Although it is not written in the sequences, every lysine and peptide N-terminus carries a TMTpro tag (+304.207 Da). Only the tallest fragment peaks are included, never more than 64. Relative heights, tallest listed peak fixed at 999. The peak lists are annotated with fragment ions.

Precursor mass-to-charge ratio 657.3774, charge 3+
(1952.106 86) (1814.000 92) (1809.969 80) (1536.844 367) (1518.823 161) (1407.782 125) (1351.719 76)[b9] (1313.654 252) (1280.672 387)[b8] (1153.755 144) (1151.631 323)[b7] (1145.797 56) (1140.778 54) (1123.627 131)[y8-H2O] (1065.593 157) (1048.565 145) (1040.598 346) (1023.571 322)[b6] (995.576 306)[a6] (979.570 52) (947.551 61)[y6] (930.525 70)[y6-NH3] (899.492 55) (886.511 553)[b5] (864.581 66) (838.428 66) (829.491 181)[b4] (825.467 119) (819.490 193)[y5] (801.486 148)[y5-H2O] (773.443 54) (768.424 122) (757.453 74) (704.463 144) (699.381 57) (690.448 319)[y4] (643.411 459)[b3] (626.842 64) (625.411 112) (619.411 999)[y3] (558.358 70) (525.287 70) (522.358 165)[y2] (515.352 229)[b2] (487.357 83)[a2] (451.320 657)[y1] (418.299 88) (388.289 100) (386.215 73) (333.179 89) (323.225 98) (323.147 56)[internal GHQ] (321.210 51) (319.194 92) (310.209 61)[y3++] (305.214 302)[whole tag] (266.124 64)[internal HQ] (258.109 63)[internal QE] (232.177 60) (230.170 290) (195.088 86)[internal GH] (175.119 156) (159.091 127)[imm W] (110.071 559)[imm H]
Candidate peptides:
* PIQWGHQEAPAK - 99%
Molecular formula: C78[13C]14H142N20[15N]4O23
Calculated mass: 1969.1031 Da
Share of listed intensity explained: 62%
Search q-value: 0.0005
Protein's organism: Mus musculus
Measured neutral mass: 1969.110 Da
Cleavage: one end was not made by the enzyme

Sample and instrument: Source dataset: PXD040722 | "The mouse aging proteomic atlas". In terms of species, the sample is from Mus musculus. The sample: strain: C57BL/6J; genotype: wild type; mixed in run: ages 6, 15, 24 and 30 months. Proteins were subjected to digestion with trypsin. Instrument used: Orbitrap Fusion Lumos.